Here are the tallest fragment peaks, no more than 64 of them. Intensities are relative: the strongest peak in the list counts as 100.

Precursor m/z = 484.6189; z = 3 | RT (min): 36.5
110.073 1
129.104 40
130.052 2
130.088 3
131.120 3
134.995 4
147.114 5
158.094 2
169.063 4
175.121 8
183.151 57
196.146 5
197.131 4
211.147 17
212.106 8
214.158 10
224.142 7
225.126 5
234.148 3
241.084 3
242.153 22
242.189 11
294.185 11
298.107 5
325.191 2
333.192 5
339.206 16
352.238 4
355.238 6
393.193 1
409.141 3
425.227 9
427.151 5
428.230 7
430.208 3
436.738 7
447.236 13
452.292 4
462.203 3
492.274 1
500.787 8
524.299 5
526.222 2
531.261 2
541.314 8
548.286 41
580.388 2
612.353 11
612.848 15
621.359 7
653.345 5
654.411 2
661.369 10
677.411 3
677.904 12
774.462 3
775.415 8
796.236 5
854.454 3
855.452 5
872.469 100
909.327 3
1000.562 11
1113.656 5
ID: PLQLKPNITNSAR - 0.99
Modified residues: none | Formula: C63H110N20O19 | Theoretical neutral mass: 1450.8256 Da | Error: +6.4 ppm | Share of listed intensity explained: 71% | From protein: Serine/threonine-protein kinase Sgk1 (SGK1, O00141) | Protein positions: 313-325 | Protein's organism: Homo sapiens | Measured neutral mass: 1450.835 Da | Residues the ladder does not order: S11-A12
Marked peaks: {"175.12": "y1+", "333.19": "y3+", "447.24": "y4+", "548.29": "y5+", "661.37": "y6+", "775.42": "y7+", "872.47": "y8+", "436.74": "y8++", "1000.56": "y9+", "500.79": "y9++", "1113.66": "y10+", "621.36": "y11++", "677.90": "y12++", "211.15": "b2+", "339.21": "b3+", "452.29": "b4+", "580.39": "b5+", "158.09": "y1-NH3+", "430.21": "y4-NH3+", "531.26": "y5-NH3+", "854.45": "y8-H2O+", "492.27": "y9-NH3++", "612.35": "y11-H2O++", "612.85": "y11-NH3++", "774.46": "b7-NH3+", "183.15": "a2+", "212.11": "internal PN", "214.16": "internal LQ-CO", "242.15": "internal LQ", "242.19": "internal LK", "325.19": "internal PNI", "355.24": "internal LQL"}

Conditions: This one is from Homo sapiens. Proteins were subjected to digestion with trypsin. Which fragmentation method? HCD.